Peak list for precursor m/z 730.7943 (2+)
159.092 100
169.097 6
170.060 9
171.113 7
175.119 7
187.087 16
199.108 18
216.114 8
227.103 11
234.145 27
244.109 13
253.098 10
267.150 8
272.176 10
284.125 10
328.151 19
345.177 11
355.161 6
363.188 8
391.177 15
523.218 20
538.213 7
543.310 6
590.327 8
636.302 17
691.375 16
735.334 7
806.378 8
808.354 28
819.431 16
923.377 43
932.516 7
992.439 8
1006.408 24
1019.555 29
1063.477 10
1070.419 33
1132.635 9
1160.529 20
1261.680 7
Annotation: {"159.09": "W immonium", "923.38": "y8", "1070.42": "y9", "808.35": "y7", "234.15": "y2", "523.22": "y4", "636.30": "y5", "187.09": "b2-18", "391.18": "b3", "244.11": "internal GW", "345.18": "y3-18", "216.11": "internal GW-28", "363.19": "y3", "538.21": "b4"}
Sequences that fit:
* FGWM(ox)DGDLC(cam)ESK (prob. 0.99)
Error: -0.5 ppm
Share of listed intensity explained: 54%
Bond coverage: 7 of 11
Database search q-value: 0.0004
Source protein: Uncharacterized protein (THAPSDRAFT_24564, B8CAS8)
Protein positions: 290-301
Residues whose order the peaks leave open: F1-W3, G6-D7, S11-K12

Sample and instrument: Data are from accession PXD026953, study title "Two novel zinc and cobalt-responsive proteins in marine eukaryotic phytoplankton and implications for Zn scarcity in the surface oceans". For digestion, trypsin was used. Instrument = Q Exactive.